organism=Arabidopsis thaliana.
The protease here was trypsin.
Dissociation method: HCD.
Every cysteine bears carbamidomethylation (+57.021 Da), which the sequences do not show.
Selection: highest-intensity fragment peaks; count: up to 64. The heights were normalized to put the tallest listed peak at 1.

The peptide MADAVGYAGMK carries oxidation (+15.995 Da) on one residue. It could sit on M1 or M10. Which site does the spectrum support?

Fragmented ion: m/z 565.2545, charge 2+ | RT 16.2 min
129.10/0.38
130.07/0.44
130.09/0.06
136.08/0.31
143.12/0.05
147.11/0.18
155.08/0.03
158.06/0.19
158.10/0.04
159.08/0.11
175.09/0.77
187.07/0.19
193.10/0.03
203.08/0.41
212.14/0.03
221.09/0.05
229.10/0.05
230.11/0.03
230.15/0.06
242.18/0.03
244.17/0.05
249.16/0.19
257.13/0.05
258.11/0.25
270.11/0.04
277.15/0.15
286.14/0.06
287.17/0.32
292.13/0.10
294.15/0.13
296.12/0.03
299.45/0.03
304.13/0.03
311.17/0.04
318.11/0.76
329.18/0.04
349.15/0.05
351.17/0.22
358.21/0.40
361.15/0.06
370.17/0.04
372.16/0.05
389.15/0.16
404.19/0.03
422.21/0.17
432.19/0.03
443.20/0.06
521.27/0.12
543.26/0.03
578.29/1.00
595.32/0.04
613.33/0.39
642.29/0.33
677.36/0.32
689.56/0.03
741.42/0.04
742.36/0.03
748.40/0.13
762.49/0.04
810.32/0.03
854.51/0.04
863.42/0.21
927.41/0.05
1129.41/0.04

It sits on M10: MADAVGYAGM[+15.9949]K. Checked against b2 at 203.08, b3 at 318.11 and y6 at 642.29: M10 fits, no fit for M1.

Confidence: almost certain
Peak labels: 147.11 is y1, 294.15 is y2, 351.17 is y3, 422.21 is y4, 642.29 is y6, 927.41 is y9, 203.08 is b2, 318.11 is b3, 389.15 is b4, 129.10 is y1-H2O, 130.09 is y1-NH3, 230.15 is y2-CH4SO, 287.17 is y3-CH4SO, 358.21 is y4-CH4SO, 521.27 is y5-CH4SO, 578.29 is y6-CH4SO, 677.36 is y7-CH4SO, 748.40 is y8-CH4SO, 863.42 is y9-CH4SO, 175.09 is a2, 361.15 is a4, 258.11 is ADA internal, 286.14 is DAV internal, 292.13 is GYA internal, 349.15 is GYAG internal, 136.08 is imm Y